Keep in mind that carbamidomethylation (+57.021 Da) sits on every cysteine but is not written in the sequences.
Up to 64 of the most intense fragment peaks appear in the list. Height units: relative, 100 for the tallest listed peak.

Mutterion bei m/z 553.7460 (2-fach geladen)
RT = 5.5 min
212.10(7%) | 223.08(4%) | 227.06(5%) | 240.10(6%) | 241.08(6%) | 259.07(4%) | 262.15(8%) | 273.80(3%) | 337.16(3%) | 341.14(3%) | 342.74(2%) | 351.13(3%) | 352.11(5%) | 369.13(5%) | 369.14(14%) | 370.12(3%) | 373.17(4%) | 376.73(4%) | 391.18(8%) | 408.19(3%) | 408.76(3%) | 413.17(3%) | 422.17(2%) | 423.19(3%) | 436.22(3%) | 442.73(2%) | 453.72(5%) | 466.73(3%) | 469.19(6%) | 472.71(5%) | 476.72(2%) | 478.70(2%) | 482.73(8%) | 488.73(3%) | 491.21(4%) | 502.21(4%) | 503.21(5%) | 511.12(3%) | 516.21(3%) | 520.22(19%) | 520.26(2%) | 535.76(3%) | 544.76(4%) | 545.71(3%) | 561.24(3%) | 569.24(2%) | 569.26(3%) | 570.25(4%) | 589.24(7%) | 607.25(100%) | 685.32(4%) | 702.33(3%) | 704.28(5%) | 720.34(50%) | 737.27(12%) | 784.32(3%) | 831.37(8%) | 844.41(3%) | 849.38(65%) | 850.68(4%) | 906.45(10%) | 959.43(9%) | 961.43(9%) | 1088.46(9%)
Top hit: EQELSEEDK
Confidence: secure, 99%
Alternatives: none
Calculated monoisotopic mass: 1105.4775 Da
Precursor mass error: -0.1 ppm
Matched intensity: 60%
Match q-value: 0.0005
Protein: 26S proteasome non-ATPase regulatory subunit 2 (PSMD2, P56701)
Position in protein: 42-50
Species: Bos taurus
Precursor neutral mass: 1105.477 Da
Ion assignments: 607.25 is y5, 849.38 is y7, 720.34 is y6, 520.22 is y4, 369.14 is b3-H2O, 959.43 is y8-H2O, 391.18 is y3, 831.37 is y7-H2O, 589.24 is y5-H2O, 241.08 is b2-NH3, 240.10 is b2-H2O, 502.21 is y4-H2O, 373.17 is y3-H2O, 702.33 is y6-H2O, 370.12 is b3-NH3

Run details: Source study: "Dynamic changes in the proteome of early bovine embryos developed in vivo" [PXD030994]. The specimen is from Bos taurus. Protease: trypsin. Spectra from timsTOF Pro.